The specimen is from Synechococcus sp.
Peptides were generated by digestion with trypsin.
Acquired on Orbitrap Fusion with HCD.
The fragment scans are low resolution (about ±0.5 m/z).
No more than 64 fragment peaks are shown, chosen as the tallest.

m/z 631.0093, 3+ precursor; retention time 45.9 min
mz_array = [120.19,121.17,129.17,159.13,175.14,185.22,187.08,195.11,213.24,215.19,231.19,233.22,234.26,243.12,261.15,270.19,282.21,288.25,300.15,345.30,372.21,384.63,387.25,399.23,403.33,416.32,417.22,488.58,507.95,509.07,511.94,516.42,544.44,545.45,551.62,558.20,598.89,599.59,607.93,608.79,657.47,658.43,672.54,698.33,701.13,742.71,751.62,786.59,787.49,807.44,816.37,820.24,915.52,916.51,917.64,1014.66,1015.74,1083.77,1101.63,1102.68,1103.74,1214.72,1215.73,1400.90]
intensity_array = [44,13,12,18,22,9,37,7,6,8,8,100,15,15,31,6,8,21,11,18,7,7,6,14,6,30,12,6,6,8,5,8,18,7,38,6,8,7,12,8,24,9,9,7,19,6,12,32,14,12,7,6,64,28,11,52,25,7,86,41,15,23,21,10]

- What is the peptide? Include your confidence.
  FLETGELSVEELKAGIR
Est. probability: 0.99

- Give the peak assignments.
  Imm-F = 120.19 | y1 = 175.14 | a2 = 233.22 | b2-H2O = 243.12 | b2 = 261.15 | y2-H2O = 270.19 | y2 = 288.25 | y3 = 345.30 | b3-H2O = 372.21 | y4-NH3 = 399.23 | y4 = 416.32 | y4 13C = 417.22 | y9^2 = 507.95 | y5 = 544.44 | y5 13C = 545.45 | y10^2 = 551.62 | y11-H2O^2 = 598.89 | y11^2 = 607.93 | y6 = 657.47 | y6 13C = 658.43 | y12^2 = 672.54 | y13^2 = 701.13 | y14^2 = 751.62 | y7 = 786.59 | y7 13C = 787.49 | y8 = 915.52 | y8 13C = 916.51 | y9 = 1014.66 | y9 13C = 1015.74 | y10 = 1101.63 | y10 13C = 1102.68 | y11 = 1214.72 | y11 13C = 1215.73 | y13 = 1400.90

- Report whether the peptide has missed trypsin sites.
  1, C-terminal to K13.